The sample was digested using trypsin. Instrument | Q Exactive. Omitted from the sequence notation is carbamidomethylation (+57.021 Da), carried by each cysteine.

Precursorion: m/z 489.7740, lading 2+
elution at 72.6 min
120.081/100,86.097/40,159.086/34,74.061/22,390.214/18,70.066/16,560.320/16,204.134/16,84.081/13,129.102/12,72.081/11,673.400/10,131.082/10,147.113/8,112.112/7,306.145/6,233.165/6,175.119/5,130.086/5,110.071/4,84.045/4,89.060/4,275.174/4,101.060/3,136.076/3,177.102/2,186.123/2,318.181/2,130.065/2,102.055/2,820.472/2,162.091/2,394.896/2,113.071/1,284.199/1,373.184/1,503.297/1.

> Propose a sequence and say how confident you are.
TGFLGLWGK
Confidence: 0.99
Competing matches: none

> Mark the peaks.
y1+ 147.113
y2+ 204.134
y3+ 390.214
y4+ 503.297
y5+ 560.320
y6+ 673.400
y7+ 820.472
b3+ 306.145
y1-H2O+ 129.102
y1-NH3+ 130.086
y2-H2O+ 186.123
y3-NH3+ 373.184
a1+ 74.061
a2+ 131.082
int(LGL) 284.199
int(GFL) 318.181
Imm-K-NH3 84.081
Imm-L/I 86.097
Imm-F 120.081

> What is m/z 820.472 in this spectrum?
You are looking at y7+ at m/z 820.472, which corresponds to the last 7 residues (FLGLWGK), charge 1+.